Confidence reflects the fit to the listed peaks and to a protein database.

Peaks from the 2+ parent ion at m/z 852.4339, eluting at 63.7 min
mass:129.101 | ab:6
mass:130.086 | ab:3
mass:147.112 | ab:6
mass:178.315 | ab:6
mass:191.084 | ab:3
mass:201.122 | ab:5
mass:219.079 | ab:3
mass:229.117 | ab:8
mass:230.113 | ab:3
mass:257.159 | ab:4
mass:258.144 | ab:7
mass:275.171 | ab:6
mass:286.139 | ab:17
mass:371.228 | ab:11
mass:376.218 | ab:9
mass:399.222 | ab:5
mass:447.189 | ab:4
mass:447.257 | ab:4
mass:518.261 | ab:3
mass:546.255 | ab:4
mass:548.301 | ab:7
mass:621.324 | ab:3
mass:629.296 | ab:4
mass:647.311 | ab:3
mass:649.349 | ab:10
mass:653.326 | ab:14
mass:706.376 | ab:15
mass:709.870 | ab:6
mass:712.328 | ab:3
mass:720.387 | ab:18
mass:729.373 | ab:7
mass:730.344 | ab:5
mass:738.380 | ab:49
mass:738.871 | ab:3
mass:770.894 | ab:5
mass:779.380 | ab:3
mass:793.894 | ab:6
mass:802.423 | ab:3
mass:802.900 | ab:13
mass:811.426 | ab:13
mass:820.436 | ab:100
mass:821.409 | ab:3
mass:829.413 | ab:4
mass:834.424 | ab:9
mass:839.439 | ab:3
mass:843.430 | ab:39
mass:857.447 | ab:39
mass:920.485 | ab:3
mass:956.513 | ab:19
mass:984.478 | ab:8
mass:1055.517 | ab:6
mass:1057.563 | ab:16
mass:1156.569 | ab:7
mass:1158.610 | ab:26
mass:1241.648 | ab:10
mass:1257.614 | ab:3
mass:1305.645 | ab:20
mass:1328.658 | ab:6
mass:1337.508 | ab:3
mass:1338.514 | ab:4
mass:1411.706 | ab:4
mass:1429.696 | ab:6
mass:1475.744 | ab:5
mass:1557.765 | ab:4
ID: VEGLM(ox)TTVHATTATQK, probability 0.99
Mods: oxidation on M5; Elemental formula: C71H122N20O26S; Precursor mass error: -1.6 ppm; Precursor neutral mass: 1702.853 Da
Annotated peaks:
* 129.101 = y1-H2O
* 130.086 = y1-NH3
* 147.112 = y1
* 201.122 = a2
* 229.117 = b2
* 230.113 = internal TQ
* 257.159 = y2-H2O
* 258.144 = a3
* 275.171 = y2
* 286.139 = b3
* 371.228 = a4
* 376.218 = y3
* 399.222 = b4
* 447.189 = internal EGLM(ox)
* 447.257 = y4
* 518.261 = a5
* 546.255 = b5
* 548.301 = y5
* 621.324 = y12-CH4SO++
* 629.296 = b6-H2O
* 647.311 = b6
* 649.349 = y6
* 653.326 = y12++
* 706.376 = y14-CH4SO++
* 709.870 = y13++
* 720.387 = y7
* 729.373 = y14-H2O++
* 730.344 = b7-H2O
* 738.380 = y14++
* 779.380 = b15++
* 793.894 = y15-H2O++
* 802.900 = y15++
* 820.436 = parent-CH4SO++
* 829.413 = b8-H2O
* 839.439 = y8-H2O
* 843.430 = parent-H2O++
* 857.447 = y8
* 920.485 = b9-CH4SO
* 956.513 = y9
* 984.478 = b9
* 1055.517 = b10
* 1057.563 = y10
* 1156.569 = b11
* 1158.610 = y11
* 1241.648 = y12-CH4SO
* 1257.614 = b12
* 1305.645 = y12
* 1328.658 = b13
* 1429.696 = b14
* 1475.744 = y14
* 1557.765 = b15

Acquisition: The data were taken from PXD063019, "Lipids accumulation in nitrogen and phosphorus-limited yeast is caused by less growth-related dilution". The study covers Yarrowia lipolytica and Rhodotorula toruloides. Conditions of this sample: strain: IFO0880; material: cells; method: label-free data-dependent acquisition, Orbitrap Fusion Lumos. Peptides were produced with trypsin as the protease. Fragmented using HCD.